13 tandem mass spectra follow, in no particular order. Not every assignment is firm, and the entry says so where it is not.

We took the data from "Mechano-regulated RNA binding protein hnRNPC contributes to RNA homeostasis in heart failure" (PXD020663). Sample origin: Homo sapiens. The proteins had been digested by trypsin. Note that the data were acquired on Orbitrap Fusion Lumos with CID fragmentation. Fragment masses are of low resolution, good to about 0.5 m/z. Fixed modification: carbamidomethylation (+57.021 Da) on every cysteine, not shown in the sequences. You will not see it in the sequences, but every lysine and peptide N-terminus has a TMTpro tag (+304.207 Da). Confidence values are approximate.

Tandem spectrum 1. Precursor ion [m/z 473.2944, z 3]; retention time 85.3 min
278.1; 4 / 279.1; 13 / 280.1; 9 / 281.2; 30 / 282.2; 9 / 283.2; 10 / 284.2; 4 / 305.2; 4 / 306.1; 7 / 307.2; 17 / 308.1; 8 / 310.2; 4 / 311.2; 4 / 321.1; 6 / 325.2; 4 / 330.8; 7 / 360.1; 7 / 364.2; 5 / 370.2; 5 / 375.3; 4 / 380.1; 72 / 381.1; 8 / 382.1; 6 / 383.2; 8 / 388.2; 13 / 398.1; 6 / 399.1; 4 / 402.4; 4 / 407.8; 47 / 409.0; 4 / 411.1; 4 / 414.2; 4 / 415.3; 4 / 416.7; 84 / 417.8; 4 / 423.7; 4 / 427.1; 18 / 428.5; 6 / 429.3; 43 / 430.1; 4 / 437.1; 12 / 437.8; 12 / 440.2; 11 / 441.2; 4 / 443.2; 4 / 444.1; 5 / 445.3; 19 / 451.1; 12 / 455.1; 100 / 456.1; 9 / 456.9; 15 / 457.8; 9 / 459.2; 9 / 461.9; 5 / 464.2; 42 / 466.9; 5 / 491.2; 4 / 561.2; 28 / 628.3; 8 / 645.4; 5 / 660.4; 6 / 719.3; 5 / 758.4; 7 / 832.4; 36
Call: LINLVGESLR
Match confidence: tentative, 50%
Other possibilities: another sequence or form [tentative, 50%]
Fragment annotation:
y5²⁺	281.2
y6²⁺	330.8
y3	375.3
b5²⁺	429.3
y5	561.2
b3-NH3	628.3
b3	645.4
y6	660.4
b4	758.4

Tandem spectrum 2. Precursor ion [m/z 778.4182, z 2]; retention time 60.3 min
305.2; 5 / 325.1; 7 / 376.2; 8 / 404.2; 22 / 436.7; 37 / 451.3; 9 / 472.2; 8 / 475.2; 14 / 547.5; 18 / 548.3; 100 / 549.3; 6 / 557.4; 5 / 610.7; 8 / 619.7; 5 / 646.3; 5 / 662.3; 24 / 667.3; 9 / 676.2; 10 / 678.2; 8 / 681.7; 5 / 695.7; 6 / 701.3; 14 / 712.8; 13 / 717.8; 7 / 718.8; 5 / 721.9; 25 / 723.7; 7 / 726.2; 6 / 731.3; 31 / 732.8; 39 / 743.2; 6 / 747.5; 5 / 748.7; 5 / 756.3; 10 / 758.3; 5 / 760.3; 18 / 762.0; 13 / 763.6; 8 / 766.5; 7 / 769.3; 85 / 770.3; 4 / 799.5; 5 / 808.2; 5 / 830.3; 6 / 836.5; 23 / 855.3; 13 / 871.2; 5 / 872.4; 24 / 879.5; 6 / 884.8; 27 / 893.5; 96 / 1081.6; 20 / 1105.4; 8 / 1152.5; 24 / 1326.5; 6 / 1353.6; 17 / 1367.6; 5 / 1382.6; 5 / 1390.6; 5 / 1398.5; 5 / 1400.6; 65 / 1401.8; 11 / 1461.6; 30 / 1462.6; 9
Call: unknown

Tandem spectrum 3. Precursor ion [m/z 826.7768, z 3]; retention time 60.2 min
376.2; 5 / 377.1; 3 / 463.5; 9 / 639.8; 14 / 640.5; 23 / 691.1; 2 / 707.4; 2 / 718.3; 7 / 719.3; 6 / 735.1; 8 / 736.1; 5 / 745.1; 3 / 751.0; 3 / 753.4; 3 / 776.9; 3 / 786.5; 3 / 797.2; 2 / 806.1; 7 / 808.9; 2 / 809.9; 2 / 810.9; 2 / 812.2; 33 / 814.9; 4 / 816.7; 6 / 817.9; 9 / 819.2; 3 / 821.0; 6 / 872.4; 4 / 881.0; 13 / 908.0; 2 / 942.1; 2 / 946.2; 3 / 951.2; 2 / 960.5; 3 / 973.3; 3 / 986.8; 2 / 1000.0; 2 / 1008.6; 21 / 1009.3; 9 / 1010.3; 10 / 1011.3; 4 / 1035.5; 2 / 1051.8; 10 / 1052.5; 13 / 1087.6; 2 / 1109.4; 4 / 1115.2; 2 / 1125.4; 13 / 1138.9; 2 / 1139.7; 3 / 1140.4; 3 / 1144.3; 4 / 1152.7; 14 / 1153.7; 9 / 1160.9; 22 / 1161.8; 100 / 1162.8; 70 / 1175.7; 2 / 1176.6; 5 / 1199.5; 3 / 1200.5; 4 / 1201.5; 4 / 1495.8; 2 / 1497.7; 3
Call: unknown

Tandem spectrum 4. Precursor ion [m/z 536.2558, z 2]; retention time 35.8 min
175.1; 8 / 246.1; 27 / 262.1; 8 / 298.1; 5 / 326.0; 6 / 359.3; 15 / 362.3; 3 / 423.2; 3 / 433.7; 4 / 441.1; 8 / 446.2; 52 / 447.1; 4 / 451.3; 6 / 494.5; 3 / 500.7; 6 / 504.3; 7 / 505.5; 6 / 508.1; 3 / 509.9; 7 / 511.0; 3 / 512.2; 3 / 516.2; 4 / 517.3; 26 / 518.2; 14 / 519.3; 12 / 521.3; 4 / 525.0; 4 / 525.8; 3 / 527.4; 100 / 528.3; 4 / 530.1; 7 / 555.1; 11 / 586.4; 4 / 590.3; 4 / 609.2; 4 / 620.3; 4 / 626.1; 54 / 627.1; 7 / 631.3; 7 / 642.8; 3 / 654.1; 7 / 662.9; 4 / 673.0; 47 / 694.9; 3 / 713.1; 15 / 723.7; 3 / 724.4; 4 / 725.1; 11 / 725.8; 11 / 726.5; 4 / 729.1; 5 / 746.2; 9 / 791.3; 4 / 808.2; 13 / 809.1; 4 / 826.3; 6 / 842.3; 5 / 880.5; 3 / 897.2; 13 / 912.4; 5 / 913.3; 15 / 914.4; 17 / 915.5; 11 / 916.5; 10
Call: no peptide assigned

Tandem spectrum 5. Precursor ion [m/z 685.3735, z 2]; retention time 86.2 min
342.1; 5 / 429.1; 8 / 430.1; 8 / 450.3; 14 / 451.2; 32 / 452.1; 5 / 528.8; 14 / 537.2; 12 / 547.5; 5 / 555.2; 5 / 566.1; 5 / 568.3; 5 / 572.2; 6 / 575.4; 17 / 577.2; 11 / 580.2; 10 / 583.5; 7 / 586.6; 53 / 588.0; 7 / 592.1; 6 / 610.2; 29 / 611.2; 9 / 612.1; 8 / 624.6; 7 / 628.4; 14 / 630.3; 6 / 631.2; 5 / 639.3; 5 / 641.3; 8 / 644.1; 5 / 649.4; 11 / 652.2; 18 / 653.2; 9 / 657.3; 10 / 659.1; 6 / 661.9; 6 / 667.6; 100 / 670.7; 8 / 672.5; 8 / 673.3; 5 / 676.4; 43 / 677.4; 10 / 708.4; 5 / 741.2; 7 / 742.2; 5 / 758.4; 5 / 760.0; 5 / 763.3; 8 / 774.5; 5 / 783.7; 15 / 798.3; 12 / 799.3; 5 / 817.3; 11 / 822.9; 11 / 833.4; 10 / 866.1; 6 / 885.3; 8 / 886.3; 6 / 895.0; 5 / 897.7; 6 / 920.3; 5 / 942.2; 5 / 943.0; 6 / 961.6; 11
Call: unknown

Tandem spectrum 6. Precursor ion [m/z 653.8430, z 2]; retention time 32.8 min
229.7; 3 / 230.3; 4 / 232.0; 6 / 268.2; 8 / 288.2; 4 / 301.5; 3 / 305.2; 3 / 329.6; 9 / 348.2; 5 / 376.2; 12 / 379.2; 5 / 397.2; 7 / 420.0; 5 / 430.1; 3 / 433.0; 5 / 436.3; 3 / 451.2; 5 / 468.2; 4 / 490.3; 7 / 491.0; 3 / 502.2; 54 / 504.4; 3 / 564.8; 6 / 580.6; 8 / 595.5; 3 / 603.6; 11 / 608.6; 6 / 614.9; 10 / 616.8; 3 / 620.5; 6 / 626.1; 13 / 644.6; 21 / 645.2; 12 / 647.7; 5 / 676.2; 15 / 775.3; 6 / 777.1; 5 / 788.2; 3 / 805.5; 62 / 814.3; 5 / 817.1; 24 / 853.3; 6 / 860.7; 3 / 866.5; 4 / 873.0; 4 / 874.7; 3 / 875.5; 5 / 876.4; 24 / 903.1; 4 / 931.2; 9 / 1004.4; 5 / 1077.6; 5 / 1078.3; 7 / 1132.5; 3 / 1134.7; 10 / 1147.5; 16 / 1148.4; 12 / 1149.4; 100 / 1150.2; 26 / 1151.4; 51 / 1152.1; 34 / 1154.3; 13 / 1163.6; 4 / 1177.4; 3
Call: ANWEAQQR
Match confidence: good, 85%
Other possibilities: another sequence or form [speculative, 15%]
Chemical formula: C50[13C]7H88N16[15N]2O17; Matched intensity: 33%; Stretches of unproven order: none
Fragment annotation:
a1	348.2
b1	376.2
b2	490.3
y4	502.2
precursor-H2O²⁺	644.6
b3	676.2
b4-NH3	788.2
b4	805.5
y6	817.1
b5	876.4
y7	931.2
b6	1004.4
b7	1132.5

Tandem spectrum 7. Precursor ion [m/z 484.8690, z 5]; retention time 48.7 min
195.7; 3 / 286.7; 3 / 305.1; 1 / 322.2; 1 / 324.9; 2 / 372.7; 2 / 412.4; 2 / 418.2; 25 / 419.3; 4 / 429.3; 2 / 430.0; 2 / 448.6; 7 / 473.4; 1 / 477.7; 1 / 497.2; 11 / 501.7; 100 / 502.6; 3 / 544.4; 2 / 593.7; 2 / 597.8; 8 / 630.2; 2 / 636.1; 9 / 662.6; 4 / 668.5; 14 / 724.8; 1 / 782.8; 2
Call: IPDGERVDFDDIHRK
Match confidence: good, 90%
Chemical formula: C94[13C]14H172N26[15N]4O32; Matched intensity: 35%; Stretches of unproven order: G4-D11, H13-K15
Fragment annotation:
y3²⁺	372.7
b1	418.2
b1 iso1	419.3
y4²⁺	429.3
b2-H2O	497.2
y12³⁺	597.8
y13³⁺	636.1
y14³⁺	668.5

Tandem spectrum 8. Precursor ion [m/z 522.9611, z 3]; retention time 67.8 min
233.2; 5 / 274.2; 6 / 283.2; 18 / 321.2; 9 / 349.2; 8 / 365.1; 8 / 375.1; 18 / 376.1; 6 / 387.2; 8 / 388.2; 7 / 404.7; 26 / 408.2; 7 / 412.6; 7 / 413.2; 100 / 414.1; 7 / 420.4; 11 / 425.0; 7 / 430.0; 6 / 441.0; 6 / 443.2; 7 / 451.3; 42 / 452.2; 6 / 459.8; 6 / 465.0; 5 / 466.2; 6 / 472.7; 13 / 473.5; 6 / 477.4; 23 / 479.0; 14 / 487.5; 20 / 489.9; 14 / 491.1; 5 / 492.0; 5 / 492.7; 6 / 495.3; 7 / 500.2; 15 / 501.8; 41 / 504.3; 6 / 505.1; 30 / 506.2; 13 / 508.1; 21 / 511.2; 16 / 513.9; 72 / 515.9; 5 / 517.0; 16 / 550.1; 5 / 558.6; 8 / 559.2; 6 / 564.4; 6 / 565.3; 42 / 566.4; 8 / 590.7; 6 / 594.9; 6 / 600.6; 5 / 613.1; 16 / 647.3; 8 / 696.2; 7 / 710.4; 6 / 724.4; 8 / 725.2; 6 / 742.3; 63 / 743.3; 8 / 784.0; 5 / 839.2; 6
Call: M(ox)LMCFIK
Match confidence: tentative, 50%
Other possibilities: another sequence or form [tentative, 50%]
Fragment annotation:
b2²⁺ or y2²⁺	283.2
y1	451.3
y5²⁺	501.8
precursor-H2O³⁺	517.0
y6²⁺	558.6
y2	564.4
b2	565.3
b2 iso1	566.4
b3	696.2

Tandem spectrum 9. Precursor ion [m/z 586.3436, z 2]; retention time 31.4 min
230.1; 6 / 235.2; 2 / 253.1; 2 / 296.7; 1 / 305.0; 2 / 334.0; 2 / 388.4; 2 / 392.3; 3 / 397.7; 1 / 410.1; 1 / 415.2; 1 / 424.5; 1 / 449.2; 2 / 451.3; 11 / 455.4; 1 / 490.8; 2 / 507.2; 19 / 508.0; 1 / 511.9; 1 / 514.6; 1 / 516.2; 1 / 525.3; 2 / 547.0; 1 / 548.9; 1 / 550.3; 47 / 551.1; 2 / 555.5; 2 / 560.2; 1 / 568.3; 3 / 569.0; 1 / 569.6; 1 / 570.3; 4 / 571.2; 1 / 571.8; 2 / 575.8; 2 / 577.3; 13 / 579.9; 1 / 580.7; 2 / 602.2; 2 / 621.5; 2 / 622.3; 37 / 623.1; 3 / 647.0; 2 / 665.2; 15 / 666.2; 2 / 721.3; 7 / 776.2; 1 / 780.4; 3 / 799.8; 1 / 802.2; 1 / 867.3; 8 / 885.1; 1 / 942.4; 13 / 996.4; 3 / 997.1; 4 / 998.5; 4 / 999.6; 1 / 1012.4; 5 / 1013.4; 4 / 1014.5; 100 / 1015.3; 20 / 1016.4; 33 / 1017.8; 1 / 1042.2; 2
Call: unknown

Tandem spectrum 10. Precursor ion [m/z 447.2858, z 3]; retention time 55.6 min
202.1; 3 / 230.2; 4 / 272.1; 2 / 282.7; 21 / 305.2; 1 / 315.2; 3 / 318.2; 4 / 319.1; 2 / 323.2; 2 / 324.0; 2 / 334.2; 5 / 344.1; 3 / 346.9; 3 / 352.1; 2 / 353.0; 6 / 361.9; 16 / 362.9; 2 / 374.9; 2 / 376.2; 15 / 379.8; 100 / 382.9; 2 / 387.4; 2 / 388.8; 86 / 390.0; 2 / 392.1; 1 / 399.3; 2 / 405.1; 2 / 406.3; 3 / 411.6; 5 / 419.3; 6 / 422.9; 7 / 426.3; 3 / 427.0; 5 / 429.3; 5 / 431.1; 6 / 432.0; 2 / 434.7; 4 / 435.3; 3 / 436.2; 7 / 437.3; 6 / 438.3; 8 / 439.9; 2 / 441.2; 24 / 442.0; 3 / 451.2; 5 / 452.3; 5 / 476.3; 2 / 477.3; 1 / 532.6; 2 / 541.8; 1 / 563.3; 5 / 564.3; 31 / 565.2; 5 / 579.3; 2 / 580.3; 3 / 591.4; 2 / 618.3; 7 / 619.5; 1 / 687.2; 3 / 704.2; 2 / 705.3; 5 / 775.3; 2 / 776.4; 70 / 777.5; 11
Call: no reliable match

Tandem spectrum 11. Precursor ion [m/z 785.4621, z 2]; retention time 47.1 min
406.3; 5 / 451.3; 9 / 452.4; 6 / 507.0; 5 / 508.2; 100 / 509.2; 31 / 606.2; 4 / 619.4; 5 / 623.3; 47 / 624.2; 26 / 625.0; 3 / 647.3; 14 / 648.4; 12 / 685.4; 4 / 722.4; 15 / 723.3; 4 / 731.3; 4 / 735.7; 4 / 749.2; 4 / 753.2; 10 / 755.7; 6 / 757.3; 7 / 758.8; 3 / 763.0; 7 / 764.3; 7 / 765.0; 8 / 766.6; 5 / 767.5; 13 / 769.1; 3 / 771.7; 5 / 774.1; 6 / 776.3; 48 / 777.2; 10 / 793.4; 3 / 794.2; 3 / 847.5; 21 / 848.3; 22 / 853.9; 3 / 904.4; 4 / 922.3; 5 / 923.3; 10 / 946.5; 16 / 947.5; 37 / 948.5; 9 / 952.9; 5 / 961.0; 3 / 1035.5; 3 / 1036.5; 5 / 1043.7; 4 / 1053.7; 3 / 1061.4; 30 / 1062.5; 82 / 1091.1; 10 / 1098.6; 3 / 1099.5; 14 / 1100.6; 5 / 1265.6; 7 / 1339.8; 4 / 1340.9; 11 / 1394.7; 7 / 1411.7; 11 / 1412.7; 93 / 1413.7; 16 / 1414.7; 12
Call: none found

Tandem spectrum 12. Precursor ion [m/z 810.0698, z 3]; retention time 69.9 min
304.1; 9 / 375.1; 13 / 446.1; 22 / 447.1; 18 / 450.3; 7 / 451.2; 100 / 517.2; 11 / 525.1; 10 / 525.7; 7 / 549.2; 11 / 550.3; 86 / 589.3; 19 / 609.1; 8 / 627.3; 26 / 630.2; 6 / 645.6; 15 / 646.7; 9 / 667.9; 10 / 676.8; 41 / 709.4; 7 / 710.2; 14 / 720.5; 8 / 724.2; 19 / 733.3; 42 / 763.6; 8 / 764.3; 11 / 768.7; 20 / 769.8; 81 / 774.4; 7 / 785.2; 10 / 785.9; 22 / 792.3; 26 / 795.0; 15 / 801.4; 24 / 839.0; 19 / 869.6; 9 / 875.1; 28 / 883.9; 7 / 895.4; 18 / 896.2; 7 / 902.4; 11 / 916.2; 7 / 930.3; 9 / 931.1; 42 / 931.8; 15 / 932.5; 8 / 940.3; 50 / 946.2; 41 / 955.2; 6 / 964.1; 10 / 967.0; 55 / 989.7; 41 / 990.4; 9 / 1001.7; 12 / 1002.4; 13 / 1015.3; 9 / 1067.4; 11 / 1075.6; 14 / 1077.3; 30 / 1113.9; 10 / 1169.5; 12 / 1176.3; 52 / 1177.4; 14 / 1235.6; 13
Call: no confident match

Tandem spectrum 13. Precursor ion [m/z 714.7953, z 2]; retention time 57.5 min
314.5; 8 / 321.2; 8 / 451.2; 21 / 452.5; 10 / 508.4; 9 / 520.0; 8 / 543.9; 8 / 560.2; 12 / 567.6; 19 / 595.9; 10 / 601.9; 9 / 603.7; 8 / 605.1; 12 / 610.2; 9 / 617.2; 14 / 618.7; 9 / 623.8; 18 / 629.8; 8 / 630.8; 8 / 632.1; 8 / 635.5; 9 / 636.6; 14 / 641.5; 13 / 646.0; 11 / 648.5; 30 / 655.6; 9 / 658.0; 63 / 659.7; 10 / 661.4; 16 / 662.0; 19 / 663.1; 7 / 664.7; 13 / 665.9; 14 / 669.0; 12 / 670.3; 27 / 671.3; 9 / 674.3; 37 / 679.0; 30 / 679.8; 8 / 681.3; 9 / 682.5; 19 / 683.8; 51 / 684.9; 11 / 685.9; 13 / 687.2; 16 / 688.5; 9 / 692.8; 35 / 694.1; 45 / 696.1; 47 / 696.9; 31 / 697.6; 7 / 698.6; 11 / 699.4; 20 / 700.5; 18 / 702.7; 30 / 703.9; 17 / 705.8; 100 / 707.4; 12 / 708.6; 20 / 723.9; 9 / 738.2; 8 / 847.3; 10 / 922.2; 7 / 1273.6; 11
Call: unassigned